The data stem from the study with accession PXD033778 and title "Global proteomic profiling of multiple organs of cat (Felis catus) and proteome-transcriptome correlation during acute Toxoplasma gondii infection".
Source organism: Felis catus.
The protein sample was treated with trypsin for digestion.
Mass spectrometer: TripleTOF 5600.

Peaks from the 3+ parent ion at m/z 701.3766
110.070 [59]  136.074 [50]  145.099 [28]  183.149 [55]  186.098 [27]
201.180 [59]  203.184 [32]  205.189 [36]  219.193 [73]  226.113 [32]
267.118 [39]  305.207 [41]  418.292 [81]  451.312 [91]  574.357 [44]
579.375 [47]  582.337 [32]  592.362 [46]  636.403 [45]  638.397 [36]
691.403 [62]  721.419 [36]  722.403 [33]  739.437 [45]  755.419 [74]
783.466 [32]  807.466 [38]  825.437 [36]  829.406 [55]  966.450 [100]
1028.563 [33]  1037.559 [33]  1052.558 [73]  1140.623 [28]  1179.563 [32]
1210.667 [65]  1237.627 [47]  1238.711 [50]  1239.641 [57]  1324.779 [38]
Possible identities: {"[iTRAQ8plex]-LSSFLANVHEAYYQR": "90%"}
Mods: an iTRAQ 8-plex tag on the N-terminus | Chemical formula: C89[13C]7H144N25[15N]O27 | Calculated mass: 2101.0899 Da | Explained intensity: 29% | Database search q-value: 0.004 | Neutral mass: 2101.108 Da | Stretches of unproven order: L5-A6, N7-V8, E10-R15
Assignments:
immonium H	110.07
immonium Y	136.07
b1+	418.29
b3-H2O+	574.36
b3+	592.36
b4-H2O+	721.42
b4+	739.44
y6+	829.41
y7+	966.45
y9+	1179.56